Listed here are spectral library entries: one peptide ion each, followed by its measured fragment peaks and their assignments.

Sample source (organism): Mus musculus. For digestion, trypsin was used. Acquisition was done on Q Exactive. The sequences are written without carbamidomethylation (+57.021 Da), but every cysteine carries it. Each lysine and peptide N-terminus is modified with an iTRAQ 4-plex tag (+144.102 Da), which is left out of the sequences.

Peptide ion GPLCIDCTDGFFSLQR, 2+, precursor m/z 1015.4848
110.0710 ... 59
120.0810 ... 217 "imm. F"
126.0550 ... 72
133.0430 ... 74 "imm. C(cam)"
136.0750 ... 61
138.0550 ... 228
145.1090 ... 198 "tag ion"
158.0920 ... 47 "y1-NH3"
159.0920 ... 70
168.0650 ... 80
173.1280 ... 43 "SL-CO internal"
174.1350 ... 186 "a1"
175.1190 ... 370 "y1"
183.1490 ... 105 "PL-CO internal"
201.1240 ... 47 "SL internal"
202.1300 ... 176 "b1"
204.0860 ... 136
211.1440 ... 45 "PL internal"
228.0510 ... 47
232.1400 ... 73
242.1510 ... 51 "LQ internal"
246.1270 ... 110 "LC-CO internal"
274.1220 ... 65 "LC internal"
278.5000 ... 47
280.1640 ... 43
282.1450 ... 52
286.1510 ... 110 "y2-NH3"
291.2140 ... 187
292.2600 ... 42
303.1770 ... 105 "y2"
359.2040 ... 56
371.1740 ... 135 "PLC internal"
382.2100 ... 54
384.2720 ... 340 "a3"
388.2670 ... 130
389.1490 ... 106 "CID internal"
399.2340 ... 68 "y3-NH3"
399.4580 ... 44
411.8040 ... 44
412.2680 ... 374 "b3"
416.2610 ... 58 "y3"
481.2890 ... 409
503.2930 ... 98 "y4"
535.3360 ... 43
544.3050 ... 176 "a4"
572.2980 ... 176 "b4"
578.4350 ... 43
650.3650 ... 61 "y5"
657.3880 ... 53
668.2380 ... 56
685.3940 ... 53
696.2370 ... 50
800.4120 ... 179 "b6"
854.4520 ... 999 "y7"
1070.5300 ... 59 "y9"
1213.5439 ... 47 "y10-NH3"
1230.5540 ... 269 "y10"
1233.5400 ... 45 "b10"
1345.5780 ... 125 "y11"
1458.6670 ... 58 "y12"
1532.3160 ... 46
1618.6760 ... 75
1692.6100 ... 46
1885.8560 ... 55
Confidence in the match: 0.99

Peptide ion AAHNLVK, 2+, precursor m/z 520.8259
110.0710 ... 282 "imm. H"
144.1060 ... 51
145.1080 ... 399 "tag ion"
163.1180 ... 50
175.1190 ... 49
181.1080 ... 50 "AH-CO internal"
188.1510 ... 140 "a1"
192.0770 ... 27
200.1400 ... 80 "NL-CO internal"
207.1380 ... 41
209.1030 ... 119 "AH internal"
216.1460 ... 225 "b1"
228.1340 ... 71 "NL internal"
228.1820 ... 67
230.1980 ... 82
246.1940 ... 54
252.1090 ... 108 "HN internal"
258.1930 ... 124
259.1880 ... 60 "a2"
267.1910 ... 81
269.6460 ... 71 "b4^2"
280.1400 ... 54
281.0510 ... 31
287.1840 ... 181 "b2"
291.2150 ... 999 "y1"
299.1590 ... 35
301.1990 ... 39
323.1460 ... 94 "AHN internal"
347.1820 ... 48
363.2360 ... 42
365.1920 ... 63 "HNL internal"
377.7380 ... 70 "y5^2"
378.2460 ... 62
379.1720 ... 42
390.2830 ... 421 "y2"
394.1830 ... 110
396.2480 ... 198 "a3"
400.2680 ... 33
404.2990 ... 44
407.1670 ... 28
424.2420 ... 117 "b3"
436.2300 ... 58 "AHNL internal"
464.2610 ... 37 "HNLV internal"
475.3350 ... 59
501.3120 ... 30
502.3190 ... 72
503.3670 ... 239 "y3"
507.2670 ... 76
510.2910 ... 53 "a4"
513.3500 ... 30
538.2860 ... 296 "b4"
574.4060 ... 28
595.3000 ... 34
597.3120 ... 87
600.3850 ... 71 "y4-NH3"
606.3390 ... 35
617.4100 ... 258 "y4"
623.3740 ... 45 "a5"
628.3770 ... 34
651.3700 ... 120 "b5"
750.4400 ... 42 "b6"
754.4700 ... 118 "y5"
825.5080 ... 79 "y6"
896.5460 ... 179
Confidence in the match: 0.99